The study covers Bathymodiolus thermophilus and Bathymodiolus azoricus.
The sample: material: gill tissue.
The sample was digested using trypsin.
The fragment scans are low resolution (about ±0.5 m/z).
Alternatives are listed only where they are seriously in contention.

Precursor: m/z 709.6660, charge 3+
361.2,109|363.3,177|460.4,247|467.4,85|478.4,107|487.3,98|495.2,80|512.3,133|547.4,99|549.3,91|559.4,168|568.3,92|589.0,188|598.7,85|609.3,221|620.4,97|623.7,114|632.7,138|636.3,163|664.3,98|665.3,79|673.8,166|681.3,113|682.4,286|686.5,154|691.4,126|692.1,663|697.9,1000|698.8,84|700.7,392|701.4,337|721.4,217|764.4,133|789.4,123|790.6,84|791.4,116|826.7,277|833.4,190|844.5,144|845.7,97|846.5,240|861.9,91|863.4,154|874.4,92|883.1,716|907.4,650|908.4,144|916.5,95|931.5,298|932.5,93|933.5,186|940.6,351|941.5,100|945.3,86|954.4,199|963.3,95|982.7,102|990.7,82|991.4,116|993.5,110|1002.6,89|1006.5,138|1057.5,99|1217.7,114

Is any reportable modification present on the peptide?
No, there is none to report.

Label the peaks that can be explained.
y3 +DTK: 363.3
y5 +AI: 547.4
y7 +NQ: 789.4
y8 +G: 846.5
y9 +S: 933.5
y11^2 +TT: 568.3
y13^2 +VE: 682.4
y18^2: 963.3
y19^2 +S: 1006.5
b7: 764.4
b8 +V: 863.4
b16^2: 826.7
b17^2 +I: 883.1
b18^2 +D: 940.6
y9-NH3: 916.5

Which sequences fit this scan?
DSANNYVVETTSGNQAIDTK
Est. probability: 0.99
Alternatives: none in contention

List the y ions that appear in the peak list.
y3, y5, y7, y8, y9, y11, y13, y18 and y19.

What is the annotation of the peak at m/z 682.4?
m/z 682.4 corresponds to y13^2, i.e. the last 13 residues (VETTSGNQAIDTK), charge 2+.

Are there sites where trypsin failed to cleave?
None were missed.